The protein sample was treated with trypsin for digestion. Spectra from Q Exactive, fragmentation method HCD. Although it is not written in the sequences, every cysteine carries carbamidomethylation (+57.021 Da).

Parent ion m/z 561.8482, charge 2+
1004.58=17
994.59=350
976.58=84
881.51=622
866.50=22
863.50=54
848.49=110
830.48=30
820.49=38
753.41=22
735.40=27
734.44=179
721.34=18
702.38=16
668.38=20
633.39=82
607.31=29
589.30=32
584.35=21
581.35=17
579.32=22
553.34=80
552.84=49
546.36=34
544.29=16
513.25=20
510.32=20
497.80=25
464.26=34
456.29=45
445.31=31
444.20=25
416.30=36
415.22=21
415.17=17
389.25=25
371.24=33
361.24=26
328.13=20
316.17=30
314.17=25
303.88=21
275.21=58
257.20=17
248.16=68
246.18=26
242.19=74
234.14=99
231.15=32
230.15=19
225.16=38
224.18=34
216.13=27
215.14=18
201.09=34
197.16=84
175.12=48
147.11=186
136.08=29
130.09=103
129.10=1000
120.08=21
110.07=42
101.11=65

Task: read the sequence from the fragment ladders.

Precursor neutral mass is 1121.682 Da (m/z 561.8482, charge state 2+).

y ladder from the C-terminus, baseline water + proton = 19.018:
y1 147.11: +128.09 = K
y2 275.21: +128.10 = K
y4 445.31: +170.10 = a gap that fits A + V, or G + L/I (order open)
y5 546.36: +101.05 = T
y6 633.39: +87.03 = S
y7 734.44: +101.05 = T
y8 881.51: +147.07 = F
y9 994.59: +113.08 = L/I
Gap between the last y ion and the whole peptide (MH+): 128.10 = K

b series, read from the N-terminus, beginning at a proton (1.007):
b2 242.19: +241.18 = a gap that fits K + L/I (order open)
b3 389.25: +147.06 = F
b 735.40: +346.15 = a gap, left open
b 848.49: +113.09 = L/I
b 976.58: +128.09 = K
Whole peptide (MH+, less water) minus the last b ion: 128.10 = K

Joining the ladders at b 735.40 and y 445.31: 57.01 = G

The match is KLFTSTGLKK (calculated mass 1121.681 Da). Caveat: nothing in these steps tells L from I.

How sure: 99%
Marked peaks: [(129.10, "y1-H2O"), (881.51, "y8"), (994.59, "y9"), (147.11, "y1"), (734.44, "y7"), (848.49, "b8"), (130.09, "y1-NH3"), (976.58, "b9"), (633.39, "y6"), (553.34, "p-NH3++"), (242.19, "b2"), (101.11, "a1"), (275.21, "y2"), (863.50, "y8-H2O"), (552.84, "p-H2O++"), (820.49, "a8"), (225.16, "b2-NH3"), (224.18, "b2-H2O"), (546.36, "y5"), (371.24, "b3-H2O"), (445.31, "y4"), (830.48, "b8-H2O"), (735.40, "b7"), (497.80, "y9++"), (389.25, "b3"), (120.08, "F immonium"), (257.20, "y2-H2O")]